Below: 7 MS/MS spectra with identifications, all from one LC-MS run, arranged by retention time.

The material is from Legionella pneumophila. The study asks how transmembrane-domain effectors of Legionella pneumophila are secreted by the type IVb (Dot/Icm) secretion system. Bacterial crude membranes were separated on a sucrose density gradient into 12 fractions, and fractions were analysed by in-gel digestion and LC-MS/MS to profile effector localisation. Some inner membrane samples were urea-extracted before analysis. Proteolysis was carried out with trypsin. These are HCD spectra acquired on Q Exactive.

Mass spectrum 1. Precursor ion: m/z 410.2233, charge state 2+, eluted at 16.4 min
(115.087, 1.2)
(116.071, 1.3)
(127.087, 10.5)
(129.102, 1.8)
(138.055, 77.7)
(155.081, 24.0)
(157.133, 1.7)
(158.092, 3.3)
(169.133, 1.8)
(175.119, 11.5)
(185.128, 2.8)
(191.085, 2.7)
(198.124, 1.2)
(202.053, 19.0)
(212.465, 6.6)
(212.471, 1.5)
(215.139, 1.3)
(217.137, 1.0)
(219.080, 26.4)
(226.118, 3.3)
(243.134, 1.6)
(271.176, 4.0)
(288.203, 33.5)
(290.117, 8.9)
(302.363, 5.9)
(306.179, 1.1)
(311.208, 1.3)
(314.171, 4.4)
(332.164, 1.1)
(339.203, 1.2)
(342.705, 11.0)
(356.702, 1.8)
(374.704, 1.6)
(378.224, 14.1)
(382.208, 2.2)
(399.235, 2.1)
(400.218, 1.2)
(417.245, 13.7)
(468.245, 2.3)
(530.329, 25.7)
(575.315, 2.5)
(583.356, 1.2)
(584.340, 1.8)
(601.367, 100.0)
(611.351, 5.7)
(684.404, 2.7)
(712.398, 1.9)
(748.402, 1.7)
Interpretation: AM[+15.9949]ALEIR (high)
Modifications: oxidation on M2
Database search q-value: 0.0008
Species: Legionella pneumophila
Ions assigned: {"601.367": "y5", "288.203": "y2", "219.080": "b2", "530.329": "y4", "155.081": "b2-CH4SO", "378.224": "precursor-CH4SO++", "417.245": "y3", "175.119": "y1", "342.705": "y6-CH4SO++", "290.117": "b3", "314.171": "int. ALE", "271.176": "y2-NH3", "226.118": "b3-CH4SO", "158.092": "y1-NH3", "185.128": "int. AL", "684.404": "y6-CH4SO", "191.085": "a2", "468.245": "b5-CH4SO", "399.235": "y3-H2O", "584.340": "y5-NH3", "748.402": "y6", "157.133": "int. AL-CO", "243.134": "int. LE", "374.704": "y6++", "215.139": "int. LE-CO", "339.203": "b4-CH4SO", "583.356": "y5-H2O", "400.218": "y3-NH3", "332.164": "int. M[+15.9949]AL"}

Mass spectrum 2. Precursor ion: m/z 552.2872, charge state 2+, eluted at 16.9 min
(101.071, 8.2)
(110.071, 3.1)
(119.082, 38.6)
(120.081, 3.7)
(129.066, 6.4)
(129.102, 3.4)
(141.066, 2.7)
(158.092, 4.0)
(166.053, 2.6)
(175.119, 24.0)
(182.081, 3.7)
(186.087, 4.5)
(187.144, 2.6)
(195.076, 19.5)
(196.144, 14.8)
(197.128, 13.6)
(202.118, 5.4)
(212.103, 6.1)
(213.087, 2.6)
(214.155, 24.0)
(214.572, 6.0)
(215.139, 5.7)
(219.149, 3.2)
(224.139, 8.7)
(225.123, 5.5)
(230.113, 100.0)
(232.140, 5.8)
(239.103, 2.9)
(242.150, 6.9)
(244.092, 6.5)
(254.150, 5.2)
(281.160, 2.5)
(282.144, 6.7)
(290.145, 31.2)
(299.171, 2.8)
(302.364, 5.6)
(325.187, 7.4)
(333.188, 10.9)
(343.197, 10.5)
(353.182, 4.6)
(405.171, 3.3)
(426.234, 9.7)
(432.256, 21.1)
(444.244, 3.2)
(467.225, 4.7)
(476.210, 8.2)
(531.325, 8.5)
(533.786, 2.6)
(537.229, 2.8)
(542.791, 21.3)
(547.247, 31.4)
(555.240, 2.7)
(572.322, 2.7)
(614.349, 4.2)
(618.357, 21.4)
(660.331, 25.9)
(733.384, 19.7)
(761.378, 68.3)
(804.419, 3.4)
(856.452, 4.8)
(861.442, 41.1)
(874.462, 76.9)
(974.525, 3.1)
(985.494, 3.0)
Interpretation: TQITIAADDR (high)
Modifications: none
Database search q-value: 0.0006
Ions assigned: {"230.113": "b2", "874.462": "y8", "761.378": "y7", "547.247": "y5", "290.145": "y2", "660.331": "y6", "214.155": "int. QI-CO", "175.119": "y1", "197.128": "int. IT-H2O", "343.197": "b3", "426.234": "b4-H2O", "476.210": "y4", "101.071": "immonium Q", "325.187": "b3-H2O", "242.150": "int. QI", "212.103": "b2-H2O", "215.139": "int. IT", "202.118": "a2", "856.452": "y8-H2O", "158.092": "y1-NH3", "405.171": "y3", "444.244": "b4", "985.494": "y9-NH3", "213.087": "b2-NH3", "187.144": "int. IT-CO"}

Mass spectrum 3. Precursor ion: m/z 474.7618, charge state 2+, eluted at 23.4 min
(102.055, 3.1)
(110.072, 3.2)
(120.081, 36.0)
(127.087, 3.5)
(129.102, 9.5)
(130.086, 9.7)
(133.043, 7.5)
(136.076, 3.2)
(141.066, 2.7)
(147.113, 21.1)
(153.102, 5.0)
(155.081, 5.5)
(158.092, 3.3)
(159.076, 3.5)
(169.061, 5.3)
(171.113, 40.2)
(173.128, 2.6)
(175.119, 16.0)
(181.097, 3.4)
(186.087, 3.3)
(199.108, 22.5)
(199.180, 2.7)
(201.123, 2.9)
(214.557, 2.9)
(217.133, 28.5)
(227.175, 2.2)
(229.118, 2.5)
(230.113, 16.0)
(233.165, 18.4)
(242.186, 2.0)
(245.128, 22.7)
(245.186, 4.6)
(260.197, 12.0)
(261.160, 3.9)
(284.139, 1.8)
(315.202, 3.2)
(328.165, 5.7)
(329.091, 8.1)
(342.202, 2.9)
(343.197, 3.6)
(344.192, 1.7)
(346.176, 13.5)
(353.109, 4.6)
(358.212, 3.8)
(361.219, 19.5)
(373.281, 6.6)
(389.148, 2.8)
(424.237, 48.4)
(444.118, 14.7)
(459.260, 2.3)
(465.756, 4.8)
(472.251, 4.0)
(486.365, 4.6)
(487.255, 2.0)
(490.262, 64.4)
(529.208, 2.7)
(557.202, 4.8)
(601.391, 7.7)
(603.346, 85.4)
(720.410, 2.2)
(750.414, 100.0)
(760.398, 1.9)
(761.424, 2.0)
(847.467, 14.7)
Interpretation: TPFIESVR (high)
Modifications: none
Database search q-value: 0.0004
Ions assigned: {"750.414": "y6", "603.346": "y5", "490.262": "y4", "424.237": "y7++", "171.113": "a2", "120.081": "immonium F", "217.133": "int. PF-CO", "245.128": "int. PF", "199.108": "b2", "361.219": "y3", "233.165": "int. FI-CO", "175.119": "y1", "847.467": "y7", "346.176": "b3", "328.165": "b3-H2O", "465.756": "precursor-H2O++", "472.251": "y4-H2O", "261.160": "int. FI", "358.212": "int. PFI", "181.097": "b2-H2O", "158.092": "y1-NH3", "102.055": "immonium E", "459.260": "b4", "487.255": "int. PFIE", "344.192": "y3-NH3"}

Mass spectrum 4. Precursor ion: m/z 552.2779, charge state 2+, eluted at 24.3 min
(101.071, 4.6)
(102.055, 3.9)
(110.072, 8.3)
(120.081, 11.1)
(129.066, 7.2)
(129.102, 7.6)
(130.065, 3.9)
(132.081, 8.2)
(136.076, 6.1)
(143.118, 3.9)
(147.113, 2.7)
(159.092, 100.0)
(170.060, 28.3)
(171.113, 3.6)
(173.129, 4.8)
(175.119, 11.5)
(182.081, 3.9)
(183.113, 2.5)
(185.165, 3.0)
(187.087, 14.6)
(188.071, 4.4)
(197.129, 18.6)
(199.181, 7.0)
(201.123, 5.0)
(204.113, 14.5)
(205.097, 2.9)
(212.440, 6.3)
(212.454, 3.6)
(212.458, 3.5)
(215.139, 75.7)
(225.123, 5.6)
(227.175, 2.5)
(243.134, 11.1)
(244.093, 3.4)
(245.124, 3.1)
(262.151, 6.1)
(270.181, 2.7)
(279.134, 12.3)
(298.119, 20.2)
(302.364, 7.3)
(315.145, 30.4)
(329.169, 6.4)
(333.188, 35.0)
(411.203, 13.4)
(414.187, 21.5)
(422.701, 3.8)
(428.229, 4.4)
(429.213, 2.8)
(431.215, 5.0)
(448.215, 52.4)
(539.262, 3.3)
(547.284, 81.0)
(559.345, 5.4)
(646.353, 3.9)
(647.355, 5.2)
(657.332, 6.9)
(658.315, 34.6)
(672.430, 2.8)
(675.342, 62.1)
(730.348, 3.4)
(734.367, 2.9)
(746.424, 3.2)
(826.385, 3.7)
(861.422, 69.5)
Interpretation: EIWQVDASR (high)
Modifications: none
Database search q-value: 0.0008
Ions assigned: {"159.092": "immonium W", "547.284": "y5", "215.139": "a2", "861.422": "y7", "675.342": "y6", "448.215": "y4", "333.188": "y3", "658.315": "y6-NH3", "315.145": "int. WQ", "411.203": "b3-H2O", "175.119": "y1", "243.134": "b2", "657.332": "y6-H2O", "329.169": "y6-H2O++", "262.151": "y2", "225.123": "b2-H2O", "431.215": "y7++", "101.071": "immonium Q", "428.229": "int. IWQ", "102.055": "a1", "422.701": "y7-NH3++", "539.262": "b4-H2O", "245.124": "y2-NH3", "429.213": "b3"}

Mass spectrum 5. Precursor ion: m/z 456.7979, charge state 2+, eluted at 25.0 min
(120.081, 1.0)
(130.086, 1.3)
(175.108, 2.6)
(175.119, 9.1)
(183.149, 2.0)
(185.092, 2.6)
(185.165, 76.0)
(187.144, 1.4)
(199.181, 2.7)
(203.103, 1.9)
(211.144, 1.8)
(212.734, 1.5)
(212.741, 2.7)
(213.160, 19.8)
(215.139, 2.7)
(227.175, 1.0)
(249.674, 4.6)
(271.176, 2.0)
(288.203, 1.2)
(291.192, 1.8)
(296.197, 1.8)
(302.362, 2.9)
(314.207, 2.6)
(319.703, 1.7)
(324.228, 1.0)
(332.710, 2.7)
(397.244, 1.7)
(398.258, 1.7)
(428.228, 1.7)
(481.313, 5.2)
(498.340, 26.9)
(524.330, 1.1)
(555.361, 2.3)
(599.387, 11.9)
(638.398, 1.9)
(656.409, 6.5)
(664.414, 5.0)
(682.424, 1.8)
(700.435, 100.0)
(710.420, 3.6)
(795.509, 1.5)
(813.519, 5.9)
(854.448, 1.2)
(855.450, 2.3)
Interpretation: VITTPILR (high)
Modifications: none
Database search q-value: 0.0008
Ions assigned: {"700.435": "y6", "185.165": "a2", "498.340": "y4", "213.160": "b2", "599.387": "y5", "175.119": "y1", "813.519": "y7", "481.313": "y4-NH3", "249.674": "y4++", "215.139": "int. IT", "199.181": "int. IL-CO", "185.092": "int. TT-H2O", "314.207": "b3", "175.108": "int. TT-CO", "183.149": "int. PI-CO", "271.176": "y2-NH3", "203.103": "int. TT", "291.192": "y5-H2O++", "211.144": "int. PI", "296.197": "b3-H2O", "682.424": "y6-H2O", "397.244": "b4-H2O", "398.258": "y7-H2O++", "795.509": "y7-H2O", "187.144": "int. IT-CO", "288.203": "y2", "324.228": "int. PIL", "227.175": "int. IL"}

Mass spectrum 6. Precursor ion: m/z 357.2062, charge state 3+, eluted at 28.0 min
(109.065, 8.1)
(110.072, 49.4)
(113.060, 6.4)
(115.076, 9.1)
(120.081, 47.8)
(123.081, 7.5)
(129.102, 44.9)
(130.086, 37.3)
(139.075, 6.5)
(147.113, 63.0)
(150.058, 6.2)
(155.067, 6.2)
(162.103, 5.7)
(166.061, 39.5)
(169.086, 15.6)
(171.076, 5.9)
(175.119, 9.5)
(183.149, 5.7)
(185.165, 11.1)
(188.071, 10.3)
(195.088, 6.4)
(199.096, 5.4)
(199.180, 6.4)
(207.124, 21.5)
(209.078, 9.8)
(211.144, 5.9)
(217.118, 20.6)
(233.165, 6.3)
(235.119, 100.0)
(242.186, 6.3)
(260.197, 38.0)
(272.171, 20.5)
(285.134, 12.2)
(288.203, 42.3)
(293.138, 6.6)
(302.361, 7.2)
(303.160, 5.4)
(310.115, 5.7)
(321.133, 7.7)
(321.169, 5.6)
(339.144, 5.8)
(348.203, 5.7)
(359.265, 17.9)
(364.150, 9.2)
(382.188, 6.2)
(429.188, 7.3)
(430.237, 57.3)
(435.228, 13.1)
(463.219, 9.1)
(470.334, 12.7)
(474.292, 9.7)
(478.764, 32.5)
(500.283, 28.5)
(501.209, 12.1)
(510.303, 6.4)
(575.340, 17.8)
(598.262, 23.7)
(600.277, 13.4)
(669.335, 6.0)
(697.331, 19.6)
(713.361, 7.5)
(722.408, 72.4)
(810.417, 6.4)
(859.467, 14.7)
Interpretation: IPHFTDVLK (high)
Modifications: none
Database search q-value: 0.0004
Ions assigned: {"235.119": "int. PH", "722.408": "y6", "147.113": "y1", "430.237": "y7++", "110.072": "immonium H", "120.081": "immonium F", "129.102": "y1-H2O", "260.197": "y2", "130.086": "y1-NH3", "478.764": "y8++", "598.262": "int. PHFTD", "207.124": "int. PH-CO", "697.331": "int. PHFTDV", "359.265": "y3", "575.340": "y5", "859.467": "y7", "285.134": "int. HF", "501.209": "int. HFTD", "474.292": "y4", "364.150": "int. FTD", "463.219": "int. FTDV", "810.417": "b7", "242.186": "y2-H2O", "382.188": "int. PHF", "211.144": "b2", "183.149": "a2", "348.203": "b3"}

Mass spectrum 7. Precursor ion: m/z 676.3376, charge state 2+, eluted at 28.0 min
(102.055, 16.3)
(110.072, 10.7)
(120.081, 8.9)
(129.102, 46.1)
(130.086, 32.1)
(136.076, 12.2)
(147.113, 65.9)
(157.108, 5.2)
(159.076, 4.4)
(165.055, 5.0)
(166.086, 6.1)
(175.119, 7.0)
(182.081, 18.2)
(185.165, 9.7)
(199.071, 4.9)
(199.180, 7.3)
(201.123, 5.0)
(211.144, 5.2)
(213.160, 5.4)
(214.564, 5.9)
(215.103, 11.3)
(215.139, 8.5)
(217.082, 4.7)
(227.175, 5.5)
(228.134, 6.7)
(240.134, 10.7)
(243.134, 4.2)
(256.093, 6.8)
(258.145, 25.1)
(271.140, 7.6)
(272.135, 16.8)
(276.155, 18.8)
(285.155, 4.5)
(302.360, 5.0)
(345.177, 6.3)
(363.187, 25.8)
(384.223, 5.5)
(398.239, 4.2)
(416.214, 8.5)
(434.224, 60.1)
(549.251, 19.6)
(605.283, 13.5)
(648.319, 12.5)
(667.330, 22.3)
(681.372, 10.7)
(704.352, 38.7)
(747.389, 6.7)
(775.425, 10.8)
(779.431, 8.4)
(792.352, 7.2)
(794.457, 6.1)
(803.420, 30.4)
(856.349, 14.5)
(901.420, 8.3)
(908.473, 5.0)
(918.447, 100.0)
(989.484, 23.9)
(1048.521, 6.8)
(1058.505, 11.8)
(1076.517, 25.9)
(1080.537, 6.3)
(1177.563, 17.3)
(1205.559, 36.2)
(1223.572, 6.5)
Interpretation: RDWFVVDASEK (high)
Modifications: none
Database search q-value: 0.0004
Species: Legionella pneumophila
Ions assigned: {"918.447": "b7", "147.113": "y1", "434.224": "y4", "129.102": "y1-H2O", "704.352": "b5", "1205.559": "b10", "130.086": "y1-NH3", "803.420": "b6", "1076.517": "b9", "363.187": "y3", "258.145": "y2-H2O", "989.484": "b8", "667.330": "precursor-H2O++", "549.251": "y5", "276.155": "y2", "1177.563": "y10-H2O", "272.135": "b2", "102.055": "immonium E", "605.283": "b4", "648.319": "y6", "1058.505": "b9-H2O", "215.103": "int. VD", "775.425": "a6", "120.081": "immonium F", "416.214": "y4-H2O", "901.420": "b7-NH3", "1048.521": "a9", "747.389": "y7", "345.177": "y3-H2O", "1080.537": "y9", "199.071": "int. SE-H2O", "217.082": "int. SE", "159.076": "int. AS"}